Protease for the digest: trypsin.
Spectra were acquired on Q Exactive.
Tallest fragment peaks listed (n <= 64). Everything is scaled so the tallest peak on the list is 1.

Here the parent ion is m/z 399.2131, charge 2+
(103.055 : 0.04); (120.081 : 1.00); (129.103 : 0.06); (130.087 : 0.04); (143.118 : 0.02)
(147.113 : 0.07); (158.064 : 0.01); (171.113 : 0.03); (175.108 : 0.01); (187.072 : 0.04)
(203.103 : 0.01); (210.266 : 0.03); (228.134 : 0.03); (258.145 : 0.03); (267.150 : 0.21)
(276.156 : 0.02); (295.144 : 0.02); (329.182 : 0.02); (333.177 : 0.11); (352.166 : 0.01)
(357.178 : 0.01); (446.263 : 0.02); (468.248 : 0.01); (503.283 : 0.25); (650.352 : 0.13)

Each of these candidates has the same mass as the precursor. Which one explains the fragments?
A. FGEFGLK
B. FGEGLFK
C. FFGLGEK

C

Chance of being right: 99%
Explained peaks:
120.081: immonium F
129.103: y1-H2O
130.087: y1-NH3
143.118: internal GL-CO
147.113: y1
171.113: internal GL
187.072: internal GE
228.134: internal GLG
258.145: y2-H2O
267.150: a2
276.156: y2
295.144: b2
333.177: y3
352.166: b3
357.178: internal GLGE
446.263: y4
503.283: y5
650.352: y6